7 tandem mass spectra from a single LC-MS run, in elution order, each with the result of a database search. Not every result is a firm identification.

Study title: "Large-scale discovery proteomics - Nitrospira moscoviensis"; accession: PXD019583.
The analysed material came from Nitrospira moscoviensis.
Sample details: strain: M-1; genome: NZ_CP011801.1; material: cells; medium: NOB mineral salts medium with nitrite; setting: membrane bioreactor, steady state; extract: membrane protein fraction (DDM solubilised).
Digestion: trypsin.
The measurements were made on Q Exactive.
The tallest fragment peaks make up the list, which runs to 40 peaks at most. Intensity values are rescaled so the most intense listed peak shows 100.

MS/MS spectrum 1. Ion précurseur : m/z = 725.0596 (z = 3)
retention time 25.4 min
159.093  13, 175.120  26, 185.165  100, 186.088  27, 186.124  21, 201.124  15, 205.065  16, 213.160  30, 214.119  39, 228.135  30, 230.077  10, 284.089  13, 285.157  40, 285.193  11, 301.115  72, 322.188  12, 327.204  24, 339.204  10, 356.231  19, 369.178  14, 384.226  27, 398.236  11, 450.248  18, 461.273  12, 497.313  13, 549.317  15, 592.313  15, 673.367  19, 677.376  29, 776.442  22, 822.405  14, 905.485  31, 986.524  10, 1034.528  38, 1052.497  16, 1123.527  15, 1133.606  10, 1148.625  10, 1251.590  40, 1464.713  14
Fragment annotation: y3+ 461.273, y4+ 592.313, y6+ 822.405, y8+ 1052.497, y9+ 1123.527, y11+ 1251.590, y13+ 1464.713, b2+ 213.160, b4+ 327.204, b6+ 497.313, a2+ 185.165, int VGG 214.119, int GVA 228.135, int GGVA 285.157, int INVG 384.226
What it could be:
#1 IVGGVAVINVGAATETEMK(cam)EK, 0.50
#2 IVGGVAVINVGAATETEMKE(cam)K, 0.15
#3 IVGGVAVINVGAATETEMKEK(cam), 0.10
The peaks do not settle the modification site.

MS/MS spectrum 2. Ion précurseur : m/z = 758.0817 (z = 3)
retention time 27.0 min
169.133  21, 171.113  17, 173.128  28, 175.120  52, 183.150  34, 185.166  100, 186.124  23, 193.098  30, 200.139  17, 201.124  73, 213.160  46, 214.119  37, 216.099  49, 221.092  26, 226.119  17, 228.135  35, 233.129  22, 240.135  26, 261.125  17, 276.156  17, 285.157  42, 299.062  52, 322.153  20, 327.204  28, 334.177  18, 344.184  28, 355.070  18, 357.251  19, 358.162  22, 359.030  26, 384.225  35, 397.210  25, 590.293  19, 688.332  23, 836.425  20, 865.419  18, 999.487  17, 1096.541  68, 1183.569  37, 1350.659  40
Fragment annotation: y12+ 1350.659, b2+ 213.160, b4+ 327.204, a2+ 185.166
What it could be:
#1 IVGGVAVINVGAATETEMKEK(fo)K, 0.20
#2 IVGGVAVINVGAATETEMK(fo)EKK, 0.15
The peaks do not settle the modification site.

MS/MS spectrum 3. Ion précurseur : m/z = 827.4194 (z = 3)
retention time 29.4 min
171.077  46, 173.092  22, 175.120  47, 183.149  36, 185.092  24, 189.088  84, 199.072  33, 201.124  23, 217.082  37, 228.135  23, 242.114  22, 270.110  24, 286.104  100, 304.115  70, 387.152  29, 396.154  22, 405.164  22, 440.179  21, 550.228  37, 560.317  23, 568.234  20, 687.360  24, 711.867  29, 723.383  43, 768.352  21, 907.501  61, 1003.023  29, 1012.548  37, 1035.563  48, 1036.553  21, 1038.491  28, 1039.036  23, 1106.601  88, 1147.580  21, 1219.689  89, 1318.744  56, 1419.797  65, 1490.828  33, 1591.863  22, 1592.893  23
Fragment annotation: nothing assigned
What it could be: no confident match

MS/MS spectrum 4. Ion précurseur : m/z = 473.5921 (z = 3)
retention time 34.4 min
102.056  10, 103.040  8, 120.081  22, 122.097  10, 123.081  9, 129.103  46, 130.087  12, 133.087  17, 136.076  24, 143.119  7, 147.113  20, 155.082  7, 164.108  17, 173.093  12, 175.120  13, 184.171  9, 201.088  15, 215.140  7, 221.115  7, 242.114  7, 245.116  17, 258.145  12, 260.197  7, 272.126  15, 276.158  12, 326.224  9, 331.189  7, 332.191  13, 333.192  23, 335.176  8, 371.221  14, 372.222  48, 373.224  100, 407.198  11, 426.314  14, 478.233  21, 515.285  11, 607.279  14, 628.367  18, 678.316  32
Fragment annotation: y1+ 147.113, y2+ 276.158, y3+ 407.198, y4+ 478.233, y5+ 607.279, y6+ 678.316, b5+ 515.285, b5++ 258.145, b6+ 628.367, y1-H2O+ 129.103, y1-NH3+ 130.087, int AEA 272.126, immonium E 102.056
What it could be:
#1 KTIGDLIAEAMEK, 0.99

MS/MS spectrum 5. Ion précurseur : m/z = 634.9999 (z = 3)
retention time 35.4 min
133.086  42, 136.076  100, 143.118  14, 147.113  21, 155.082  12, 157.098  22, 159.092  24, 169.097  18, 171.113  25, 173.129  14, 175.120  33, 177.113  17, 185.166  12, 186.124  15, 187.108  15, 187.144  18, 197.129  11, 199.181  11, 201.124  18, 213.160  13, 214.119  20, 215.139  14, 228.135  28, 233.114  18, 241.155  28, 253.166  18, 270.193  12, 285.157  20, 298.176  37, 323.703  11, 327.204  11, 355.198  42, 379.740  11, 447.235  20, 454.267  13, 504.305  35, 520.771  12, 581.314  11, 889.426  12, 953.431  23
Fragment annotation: y1+ 147.113, y9+ 953.431, b2+ 241.155, b3+ 298.176, b4+ 355.198, b5+ 454.267, y9-CH4SO+ 889.426, a2+ 213.160, a4+ 327.204, int VGG 214.119, int GVA 228.135, int GGVA 285.157
What it could be:
#1 (fo)-IVGGVAVINVGAATETEM(ox)K, 0.40

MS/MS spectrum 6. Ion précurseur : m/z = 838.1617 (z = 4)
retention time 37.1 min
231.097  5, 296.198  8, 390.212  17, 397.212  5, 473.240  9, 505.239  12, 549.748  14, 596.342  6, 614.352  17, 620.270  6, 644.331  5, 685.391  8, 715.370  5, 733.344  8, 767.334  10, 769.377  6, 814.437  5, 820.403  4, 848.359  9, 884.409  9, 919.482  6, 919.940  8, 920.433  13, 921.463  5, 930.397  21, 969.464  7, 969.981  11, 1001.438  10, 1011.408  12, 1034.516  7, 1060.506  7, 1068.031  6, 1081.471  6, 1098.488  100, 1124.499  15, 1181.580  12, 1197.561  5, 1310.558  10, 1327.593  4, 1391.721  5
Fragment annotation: y3+ 390.212, y4+ 505.239, y5+ 620.270, y6+ 767.334, y7+ 930.397, y8+ 1001.438, y9+ 1098.488, y9++ 549.748, y10+ 1197.561, b6+ 733.344, b7+ 848.359, b8+ 1011.408, b9+ 1124.499, b11+ 1310.558, b13++ 769.377, b15++ 884.409, b16++ 919.940, b17++ 969.464, y9-NH3+ 1081.471, b9-CH4SO+ 1060.506, b19-NH3++ 1068.031, int TE 231.097
What it could be:
#1 M(ox)RQTAEDYLGEKVTEAVITVPAYFDDSQR at M+1, 0.99

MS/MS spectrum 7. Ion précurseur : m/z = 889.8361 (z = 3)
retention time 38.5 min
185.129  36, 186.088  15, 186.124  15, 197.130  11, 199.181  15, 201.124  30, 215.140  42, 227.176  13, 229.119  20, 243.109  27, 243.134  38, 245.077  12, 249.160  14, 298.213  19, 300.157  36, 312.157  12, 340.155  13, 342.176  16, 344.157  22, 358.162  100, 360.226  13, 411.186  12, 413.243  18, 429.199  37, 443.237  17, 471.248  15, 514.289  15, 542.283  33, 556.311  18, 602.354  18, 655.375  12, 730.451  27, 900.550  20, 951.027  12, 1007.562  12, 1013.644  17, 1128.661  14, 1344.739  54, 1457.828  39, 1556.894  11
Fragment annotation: y3+ 360.226, y5+ 602.354, y6+ 730.451, y8+ 900.550, y9+ 1013.644, y10+ 1128.661, y12+ 1344.739, y13+ 1457.828, y14+ 1556.894, b2+ 243.134, b3+ 358.162, b4+ 471.248, b5+ 542.283, b6+ 655.375, b3-H2O+ 340.155, a2+ 215.140, a5+ 514.289, int IA 185.129, int GQ 186.088, int IL-CO 199.181, int IS 201.124, int IL 227.176, int DI 229.119, int GGQ 243.109, int ED 245.077, int IAI 298.213, int DIA 300.157, int GGQV 342.176, int TGGQ 344.157, int DIAI 413.243, int EDIA 429.199
What it could be:
#1 LEDIAILTGGQVISEDLGIKLENVK, 0.99